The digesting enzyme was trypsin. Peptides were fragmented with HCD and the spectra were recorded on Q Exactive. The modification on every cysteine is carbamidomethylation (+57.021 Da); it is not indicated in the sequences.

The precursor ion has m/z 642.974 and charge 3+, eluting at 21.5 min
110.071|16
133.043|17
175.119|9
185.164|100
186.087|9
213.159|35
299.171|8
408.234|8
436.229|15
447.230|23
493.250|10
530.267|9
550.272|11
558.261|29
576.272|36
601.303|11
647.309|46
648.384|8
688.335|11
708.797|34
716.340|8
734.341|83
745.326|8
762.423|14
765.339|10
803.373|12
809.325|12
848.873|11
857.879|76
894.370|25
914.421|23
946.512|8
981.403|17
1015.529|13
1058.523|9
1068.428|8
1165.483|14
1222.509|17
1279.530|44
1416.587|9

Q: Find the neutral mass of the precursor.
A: Evaluating 3 × (m/z − 1.00728) gives 1925.900 Da.

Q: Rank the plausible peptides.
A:
* VLGQLHGGPSSCSAT(fo)GTNR - 90%

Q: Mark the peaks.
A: {"175.119": "y1+", "447.230": "y4+", "576.272": "y5+", "647.309": "y6+", "734.341": "y7+", "894.370": "y8+", "981.403": "y9+", "1068.428": "y10+", "1165.483": "y11+", "1222.509": "y12+", "1279.530": "y13+", "1416.587": "y14+", "708.797": "y14++", "765.339": "y15++", "857.879": "y17++", "914.421": "y18++", "213.159": "b2+", "648.384": "b6+", "762.423": "b8+", "946.512": "b10+", "558.261": "y5-H2O+", "848.873": "y17-H2O++", "1015.529": "b11-H2O+", "185.164": "a2+", "186.087": "internal GQ", "299.171": "internal LGQ", "436.229": "internal GQLH", "110.071": "immonium H", "133.043": "immonium C(cam)"}

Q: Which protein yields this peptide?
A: Protease 1 (P15636, Achromobacter lyticus), residues 410 to 428.

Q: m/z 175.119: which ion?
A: m/z 175.119 is labelled y1+, which refers to the last residue (R), charge 1+.